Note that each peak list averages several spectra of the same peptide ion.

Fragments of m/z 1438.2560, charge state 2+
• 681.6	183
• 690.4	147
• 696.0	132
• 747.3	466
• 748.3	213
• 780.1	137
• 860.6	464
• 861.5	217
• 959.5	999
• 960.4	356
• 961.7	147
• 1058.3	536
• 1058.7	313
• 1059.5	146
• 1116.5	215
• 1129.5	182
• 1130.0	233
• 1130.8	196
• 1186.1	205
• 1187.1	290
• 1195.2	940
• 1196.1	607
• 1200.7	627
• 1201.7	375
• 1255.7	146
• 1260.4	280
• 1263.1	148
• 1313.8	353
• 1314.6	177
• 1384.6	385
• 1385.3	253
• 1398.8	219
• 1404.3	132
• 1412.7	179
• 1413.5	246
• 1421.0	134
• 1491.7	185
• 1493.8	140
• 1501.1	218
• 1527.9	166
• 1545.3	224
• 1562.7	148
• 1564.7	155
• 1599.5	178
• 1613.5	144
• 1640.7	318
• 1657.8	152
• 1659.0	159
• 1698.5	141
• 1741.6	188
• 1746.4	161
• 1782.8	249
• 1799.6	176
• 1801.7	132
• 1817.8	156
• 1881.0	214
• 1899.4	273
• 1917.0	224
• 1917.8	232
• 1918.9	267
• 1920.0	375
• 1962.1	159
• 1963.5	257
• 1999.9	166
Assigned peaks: [(690.4, "y8"), (747.3, "y9"), (748.3, "y9 M+1"), (860.6, "y10"), (861.5, "y10 M+1"), (959.5, "y11"), (960.4, "y11 M+1"), (1058.3, "y12"), (1116.5, "b12-H2O"), (1129.5, "y13"), (1195.2, "y26^2"), (1200.7, "y14"), (1201.7, "y14 M+1"), (1313.8, "y15"), (1384.6, "y16"), (1491.7, "b15"), (1562.7, "b16"), (1657.8, "b17-H2O"), (1659.0, "b17-H2O M+1"), (1817.8, "b19"), (1917.0, "b20"), (1917.8, "b20 M+1"), (1962.1, "y21")]
Peptide candidates:
  LSSAQPTAGTGYELDAIAAVVLGGTSLAGGK: probable
Calculated monoisotopic mass: 2874.4975 Da
Bonds covered: 11 of 30
Protein match: Ribose import permease protein RbsC (rbsC, P0AGI1)
Location: 242-272
Order not fixed by the main ion series: L1-Q5, P6-T10, G11-D15, G24-K31

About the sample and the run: The sample is from Escherichia coli. The technique used to fragment the peptides was CID. Fragments were measured at unit resolution, so match them within 0.5 m/z.